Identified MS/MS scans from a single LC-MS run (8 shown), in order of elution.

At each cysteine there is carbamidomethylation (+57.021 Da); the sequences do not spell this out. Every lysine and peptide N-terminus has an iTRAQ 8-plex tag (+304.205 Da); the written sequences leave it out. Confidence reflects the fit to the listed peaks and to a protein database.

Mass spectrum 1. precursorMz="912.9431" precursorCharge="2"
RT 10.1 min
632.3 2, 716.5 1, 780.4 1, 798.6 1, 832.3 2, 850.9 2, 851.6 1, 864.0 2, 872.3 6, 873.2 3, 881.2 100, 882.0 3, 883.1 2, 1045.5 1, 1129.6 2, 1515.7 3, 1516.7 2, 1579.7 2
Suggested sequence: M[Oxidation]AQERQEQEEAR
Reliability: 90%
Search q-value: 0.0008; Observed mass: 1823.872 Da
Peak assignments: 632.3 -> y5, 780.4 -> b4, 872.3 -> y7-NH3, 873.2 -> y7-NH3 M+1, 1579.7 -> b10

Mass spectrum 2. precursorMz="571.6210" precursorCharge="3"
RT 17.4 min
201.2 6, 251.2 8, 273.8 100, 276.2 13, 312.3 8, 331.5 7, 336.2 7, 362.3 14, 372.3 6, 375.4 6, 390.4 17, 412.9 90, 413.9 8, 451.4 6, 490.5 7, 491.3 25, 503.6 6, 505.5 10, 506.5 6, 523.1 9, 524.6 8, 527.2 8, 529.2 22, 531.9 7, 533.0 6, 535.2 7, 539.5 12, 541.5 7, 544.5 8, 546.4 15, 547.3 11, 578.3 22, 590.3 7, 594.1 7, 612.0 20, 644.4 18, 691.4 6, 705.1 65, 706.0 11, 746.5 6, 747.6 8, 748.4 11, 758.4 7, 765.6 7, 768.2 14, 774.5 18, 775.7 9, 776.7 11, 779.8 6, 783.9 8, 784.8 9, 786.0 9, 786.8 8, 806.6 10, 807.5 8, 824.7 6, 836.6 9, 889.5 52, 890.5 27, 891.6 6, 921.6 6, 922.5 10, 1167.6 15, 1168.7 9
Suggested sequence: GESPVDYDGGRTR
Reliability: 99%
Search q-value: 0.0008; Observed mass: 1711.841 Da
Peak assignments: 273.8 -> y5++, 276.2 -> y2, 331.5 -> y6++, 362.3 -> b1, 412.9 -> y7++, 491.3 -> b2, 527.2 -> b7++, 529.2 -> y5-NH3, 546.4 -> y5, 578.3 -> b3, 612.0 -> y11++, 644.4 -> y6-NH3, 774.5 -> b5, 889.5 -> b6, 890.5 -> b6 M+1, 1167.6 -> b8, 1168.7 -> b8 M+1

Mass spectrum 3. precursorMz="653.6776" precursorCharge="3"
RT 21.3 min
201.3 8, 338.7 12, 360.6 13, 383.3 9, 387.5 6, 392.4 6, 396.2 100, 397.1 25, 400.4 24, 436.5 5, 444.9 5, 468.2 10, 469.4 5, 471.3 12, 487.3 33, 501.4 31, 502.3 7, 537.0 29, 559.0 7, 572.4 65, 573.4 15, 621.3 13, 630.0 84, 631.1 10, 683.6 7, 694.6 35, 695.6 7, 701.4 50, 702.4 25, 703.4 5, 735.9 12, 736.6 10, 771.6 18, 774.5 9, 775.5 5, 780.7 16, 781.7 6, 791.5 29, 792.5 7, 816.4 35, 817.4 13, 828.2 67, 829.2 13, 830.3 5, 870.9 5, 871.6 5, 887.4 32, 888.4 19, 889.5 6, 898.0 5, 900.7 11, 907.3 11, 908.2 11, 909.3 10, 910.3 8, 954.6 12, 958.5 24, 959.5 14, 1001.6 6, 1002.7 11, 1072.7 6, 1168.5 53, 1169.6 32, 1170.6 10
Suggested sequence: SQRDPLAADETAPQR
Reliability: 99%
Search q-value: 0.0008; Observed mass: 1958.011 Da
Peak assignments: 338.7 -> b3++, 383.3 -> y3-NH3, 392.4 -> b1, 396.2 -> b4++, 400.4 -> y3 or y7-NH3++, 471.3 -> y4, 501.4 -> b6++, 537.0 -> b7++, 572.4 -> y5, 573.4 -> y5 M+1, 630.0 -> b9++, 694.6 -> b10++, 701.4 -> y6, 702.4 -> y6 M+1, 735.9 -> b11-H2O++, 771.6 -> b12-H2O++, 774.5 -> b4-NH3, 780.7 -> b12++, 791.5 -> b4, 792.5 -> b4 M+1, 816.4 -> y7, 817.4 -> y7 M+1, 871.6 -> b5-NH3, 887.4 -> y8, 958.5 -> y9, 959.5 -> y9 M+1, 1001.6 -> b6, 1072.7 -> b7, 1168.5 -> y11, 1169.6 -> y11 M+1

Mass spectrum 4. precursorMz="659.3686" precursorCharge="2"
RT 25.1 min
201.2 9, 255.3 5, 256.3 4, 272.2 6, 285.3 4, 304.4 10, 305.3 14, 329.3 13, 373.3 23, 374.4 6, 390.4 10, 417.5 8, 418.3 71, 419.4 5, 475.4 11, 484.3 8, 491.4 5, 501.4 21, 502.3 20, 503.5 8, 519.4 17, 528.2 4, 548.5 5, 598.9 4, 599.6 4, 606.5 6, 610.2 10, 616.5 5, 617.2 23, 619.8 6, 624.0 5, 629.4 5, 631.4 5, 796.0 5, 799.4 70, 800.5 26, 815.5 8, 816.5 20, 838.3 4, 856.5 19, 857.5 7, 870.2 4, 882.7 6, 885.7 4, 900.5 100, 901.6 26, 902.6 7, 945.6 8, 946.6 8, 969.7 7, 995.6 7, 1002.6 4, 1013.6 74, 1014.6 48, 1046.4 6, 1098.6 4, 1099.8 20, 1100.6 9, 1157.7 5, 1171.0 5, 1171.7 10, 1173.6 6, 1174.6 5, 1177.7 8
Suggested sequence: ITPAEETPR
Reliability: 99%
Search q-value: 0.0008; Observed mass: 1316.723 Da
Peak assignments: 255.3 -> y2-NH3, 272.2 -> y2, 373.3 -> y3, 374.4 -> y3 M+1, 390.4 -> a1, 418.3 -> b1, 419.4 -> b1 M+1, 484.3 -> y4-H2O, 491.4 -> a2, 501.4 -> b2-H2O, 502.3 -> y4, 503.5 -> y4 M+1, 519.4 -> b2, 616.5 -> b3, 631.4 -> y5, 799.4 -> y7, 800.5 -> y7 M+1, 816.5 -> b5, 900.5 -> y8, 901.6 -> y8 M+1, 945.6 -> b6

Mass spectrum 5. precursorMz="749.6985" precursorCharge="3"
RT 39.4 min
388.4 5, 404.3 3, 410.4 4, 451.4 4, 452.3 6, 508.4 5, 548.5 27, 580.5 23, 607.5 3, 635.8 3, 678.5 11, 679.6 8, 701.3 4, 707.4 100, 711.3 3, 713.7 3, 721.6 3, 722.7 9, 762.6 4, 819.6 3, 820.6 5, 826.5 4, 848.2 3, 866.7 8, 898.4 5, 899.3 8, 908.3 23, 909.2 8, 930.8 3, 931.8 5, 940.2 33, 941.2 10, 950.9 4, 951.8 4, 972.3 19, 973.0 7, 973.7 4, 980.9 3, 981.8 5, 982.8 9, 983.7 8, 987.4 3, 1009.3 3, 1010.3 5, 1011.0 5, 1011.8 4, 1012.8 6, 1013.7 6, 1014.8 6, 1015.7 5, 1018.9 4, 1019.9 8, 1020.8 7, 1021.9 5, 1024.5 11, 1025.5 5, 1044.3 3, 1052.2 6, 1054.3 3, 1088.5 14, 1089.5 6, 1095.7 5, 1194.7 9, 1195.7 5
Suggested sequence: M[Oxidation]TGSEFDFEEM[Oxidation]KR
Reliability: 90%
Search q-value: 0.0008; Observed mass: 2246.074 Da
Peak assignments: 452.3 -> b1, 580.5 -> y6++, 607.5 -> y2, 819.6 -> y10++, 826.5 -> b5, 1088.5 -> b7, 1089.5 -> b7 M+1

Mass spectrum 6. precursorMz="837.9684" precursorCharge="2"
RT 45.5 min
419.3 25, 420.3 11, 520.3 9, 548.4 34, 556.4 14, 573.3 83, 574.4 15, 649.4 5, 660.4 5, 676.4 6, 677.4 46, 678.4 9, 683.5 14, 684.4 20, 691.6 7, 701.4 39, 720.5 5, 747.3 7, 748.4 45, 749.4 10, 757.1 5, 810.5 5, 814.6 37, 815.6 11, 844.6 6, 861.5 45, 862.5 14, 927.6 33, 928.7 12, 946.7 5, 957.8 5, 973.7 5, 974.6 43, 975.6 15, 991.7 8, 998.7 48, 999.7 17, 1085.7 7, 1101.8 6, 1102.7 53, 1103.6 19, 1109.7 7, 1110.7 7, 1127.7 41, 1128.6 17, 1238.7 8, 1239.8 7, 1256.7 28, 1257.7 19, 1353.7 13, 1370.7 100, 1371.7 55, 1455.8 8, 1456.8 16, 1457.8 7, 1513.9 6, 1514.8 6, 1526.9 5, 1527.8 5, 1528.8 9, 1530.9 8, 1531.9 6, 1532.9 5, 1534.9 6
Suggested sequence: NEEALLQPSLTR
Reliability: 99%
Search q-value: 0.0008; Observed mass: 1673.922 Da
Peak assignments: 419.3 -> b1, 520.3 -> a2, 548.4 -> b2, 556.4 -> y5-NH3, 573.3 -> y5, 574.4 -> y5 M+1, 649.4 -> a3, 660.4 -> b3-NH3, 677.4 -> b3, 678.4 -> b3 M+1, 683.5 -> y6-H2O, 684.4 -> y6-NH3, 701.4 -> y6, 720.5 -> a4, 748.4 -> b4, 749.4 -> b4 M+1, 814.6 -> y7, 815.6 -> y7 M+1, 844.6 -> b5-NH3, 861.5 -> b5, 862.5 -> b5 M+1, 927.6 -> y8, 928.7 -> y8 M+1, 946.7 -> a6, 974.6 -> b6, 975.6 -> b6 M+1, 998.7 -> y9, 999.7 -> y9 M+1, 1085.7 -> b7-NH3, 1102.7 -> b7, 1103.6 -> b7 M+1, 1109.7 -> y10-H2O, 1110.7 -> y10-NH3, 1127.7 -> y10, 1128.6 -> y10 M+1, 1238.7 -> y11-H2O, 1256.7 -> y11, 1257.7 -> y11 M+1

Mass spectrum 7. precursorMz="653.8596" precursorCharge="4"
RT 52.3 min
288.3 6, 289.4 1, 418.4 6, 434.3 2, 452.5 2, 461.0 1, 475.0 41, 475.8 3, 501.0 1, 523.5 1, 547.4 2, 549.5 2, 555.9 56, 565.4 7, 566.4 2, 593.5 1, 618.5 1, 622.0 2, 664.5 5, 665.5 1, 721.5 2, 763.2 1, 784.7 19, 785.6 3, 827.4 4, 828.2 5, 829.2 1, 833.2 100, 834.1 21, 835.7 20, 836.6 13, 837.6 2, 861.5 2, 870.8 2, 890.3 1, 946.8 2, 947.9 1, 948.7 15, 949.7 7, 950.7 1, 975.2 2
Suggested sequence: LFVGNLPPDITEEEM[Oxidation]RK
Reliability: 99%
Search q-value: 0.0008; Observed mass: 2611.409 Da
Peak assignments: 418.4 -> b1, 434.3 -> y1-NH3, 475.0 -> b6++, 555.9 -> y11+++, 565.4 -> b2, 566.4 -> b2 M+1, 622.0 -> y7++, 664.5 -> b3, 665.5 -> b3 M+1, 721.5 -> b4, 784.7 -> y10++, 833.2 -> y11++, 835.7 -> b5, 836.6 -> b5 M+1, 948.7 -> b6, 949.7 -> b6 M+1

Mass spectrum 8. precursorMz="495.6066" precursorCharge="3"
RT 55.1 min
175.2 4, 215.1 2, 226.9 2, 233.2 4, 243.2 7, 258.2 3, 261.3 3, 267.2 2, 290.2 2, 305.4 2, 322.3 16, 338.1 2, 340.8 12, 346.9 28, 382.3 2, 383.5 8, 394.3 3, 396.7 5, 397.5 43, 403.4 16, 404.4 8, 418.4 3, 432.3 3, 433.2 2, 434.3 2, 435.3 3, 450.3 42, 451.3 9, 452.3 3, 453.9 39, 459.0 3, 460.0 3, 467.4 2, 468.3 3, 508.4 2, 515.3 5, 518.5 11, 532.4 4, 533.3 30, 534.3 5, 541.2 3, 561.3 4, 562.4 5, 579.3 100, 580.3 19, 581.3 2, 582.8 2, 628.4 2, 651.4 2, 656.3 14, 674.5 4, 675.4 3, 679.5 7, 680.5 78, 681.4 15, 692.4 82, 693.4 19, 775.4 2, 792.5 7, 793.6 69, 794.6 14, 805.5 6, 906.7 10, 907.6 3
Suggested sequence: VEFILEQM[Oxidation]R
Reliability: 99%
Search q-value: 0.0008; Observed mass: 1483.798 Da
Peak assignments: 175.2 -> y1, 322.3 -> y2, 340.8 -> b3++, 346.9 -> y5++, 397.5 -> b4++, 403.4 -> y6++, 450.3 -> y3, 451.3 -> y3 M+1, 453.9 -> b5++, 518.5 -> b6++, 533.3 -> b2, 534.3 -> b2 M+1, 561.3 -> y4-H2O, 579.3 -> y4, 580.3 -> y4 M+1, 656.3 -> b8++, 680.5 -> b3, 681.4 -> b3 M+1, 692.4 -> y5, 693.4 -> y5 M+1, 793.6 -> b4, 794.6 -> b4 M+1, 805.5 -> y6, 906.7 -> b5, 907.6 -> b5 M+1

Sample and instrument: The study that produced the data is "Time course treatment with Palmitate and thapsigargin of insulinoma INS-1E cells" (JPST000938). The sample was obtained from Rattus rattus. The sample: material: INS-1E insulinoma cells; strain: INS-1E. For digestion, trypsin was used. The fragmentation method was CID, and the measurements were made on LTQ Orbitrap Velos. Fragment m/z values are accurate only to about 0.5.